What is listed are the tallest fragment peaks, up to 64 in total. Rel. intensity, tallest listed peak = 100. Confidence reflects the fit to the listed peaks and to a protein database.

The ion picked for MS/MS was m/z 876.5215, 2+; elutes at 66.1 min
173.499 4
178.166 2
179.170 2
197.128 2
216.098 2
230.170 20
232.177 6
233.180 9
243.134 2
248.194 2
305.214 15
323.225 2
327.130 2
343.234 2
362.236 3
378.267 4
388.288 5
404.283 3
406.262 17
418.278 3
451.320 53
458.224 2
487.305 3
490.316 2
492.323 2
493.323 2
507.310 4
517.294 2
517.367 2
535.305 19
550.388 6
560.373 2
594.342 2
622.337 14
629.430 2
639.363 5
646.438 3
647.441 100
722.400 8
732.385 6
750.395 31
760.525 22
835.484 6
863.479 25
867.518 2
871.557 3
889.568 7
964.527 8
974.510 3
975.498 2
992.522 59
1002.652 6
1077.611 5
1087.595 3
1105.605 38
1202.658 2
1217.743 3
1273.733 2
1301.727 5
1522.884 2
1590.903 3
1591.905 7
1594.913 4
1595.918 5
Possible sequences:
#1 (tmtpro)-TESQLELPVK(tmtpro) (0.99)
PTMs: a TMTpro tag on the N-terminus and a TMTpro tag on K10
Monoisotopic mass: 1751.0326 Da
Share of listed intensity explained: 82%
Backbone bonds with an ion: 9 of 9
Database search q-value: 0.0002
Neutral mass: 1751.028 Da
Matched peaks: 197.128 (internal PV); 216.098 (internal SQ); 243.134 (internal LE); 305.214 (intact tag); 378.267 (a1); 406.262 (b1); 451.320 (y1); 458.224 (internal ESQL); 507.310 (a2); 517.294 (b2-H2O); 535.305 (b2); 550.388 (y2); 594.342 (a3); 622.337 (b3); 629.430 (y3-H2O); 647.441 (y3); 722.400 (a4); 732.385 (b4-H2O); 750.395 (b4); 760.525 (y4); 835.484 (a5); 863.479 (b5); 867.518 (precursor-H2O++); 871.557 (y5-H2O); 889.568 (y5); 964.527 (a6); 974.510 (b6-H2O); 975.498 (b6-NH3); 992.522 (b6); 1002.652 (y6); 1077.611 (a7); 1087.595 (b7-H2O); 1105.605 (b7); 1202.658 (b8); 1217.743 (y8); 1273.733 (a9); 1301.727 (b9)

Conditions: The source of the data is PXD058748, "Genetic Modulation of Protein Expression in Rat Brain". The sample analysed here came from Rattus norvegicus. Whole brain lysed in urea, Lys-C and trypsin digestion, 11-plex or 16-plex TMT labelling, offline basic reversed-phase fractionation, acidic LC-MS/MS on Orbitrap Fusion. Proteins were digested with trypsin. MS/MS on Orbitrap Fusion, fragmentation by HCD.